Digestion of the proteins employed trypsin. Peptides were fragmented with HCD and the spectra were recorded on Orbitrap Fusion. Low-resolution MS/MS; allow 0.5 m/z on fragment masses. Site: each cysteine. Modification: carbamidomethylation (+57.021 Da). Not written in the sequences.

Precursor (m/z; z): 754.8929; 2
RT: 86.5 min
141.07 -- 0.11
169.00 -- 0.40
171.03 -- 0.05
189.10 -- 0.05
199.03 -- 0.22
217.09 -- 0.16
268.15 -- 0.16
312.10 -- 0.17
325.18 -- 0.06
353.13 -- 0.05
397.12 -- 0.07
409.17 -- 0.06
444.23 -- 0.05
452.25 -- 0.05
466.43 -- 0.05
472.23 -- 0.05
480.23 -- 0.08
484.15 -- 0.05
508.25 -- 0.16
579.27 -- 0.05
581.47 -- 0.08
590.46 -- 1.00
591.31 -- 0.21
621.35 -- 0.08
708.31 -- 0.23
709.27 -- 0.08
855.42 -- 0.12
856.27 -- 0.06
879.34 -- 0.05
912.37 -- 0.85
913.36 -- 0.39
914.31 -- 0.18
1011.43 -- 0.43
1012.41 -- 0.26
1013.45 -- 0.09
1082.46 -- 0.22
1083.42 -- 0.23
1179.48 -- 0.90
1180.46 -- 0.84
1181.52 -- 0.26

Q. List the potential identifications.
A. ESIPAVGFSIGFER - 0.99

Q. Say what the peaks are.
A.
189.10 → a2
199.03 → b2-H2O
217.09 → b2
312.10 → b3-H2O
409.17 → b4-H2O
480.23 → b5-H2O
508.25 → y4
579.27 → b6-H2O
581.47 → y11-H2O 2+
590.46 → y11 2+
621.35 → y5
708.31 → y6
709.27 → y6 M+1
855.42 → y7
856.27 → y7 M+1
912.37 → y8
913.36 → y8 M+1
1011.43 → y9
1012.41 → y9 M+1
1082.46 → y10
1179.48 → y11
1180.46 → y11 M+1

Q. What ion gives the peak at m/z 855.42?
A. Identity of m/z 855.42: y7 - the last 7 residues (FSIGFER), charge 1+.

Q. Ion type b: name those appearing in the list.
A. b2.

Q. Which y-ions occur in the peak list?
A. y4, y5, y6, y7, y8, y9, y10 and y11.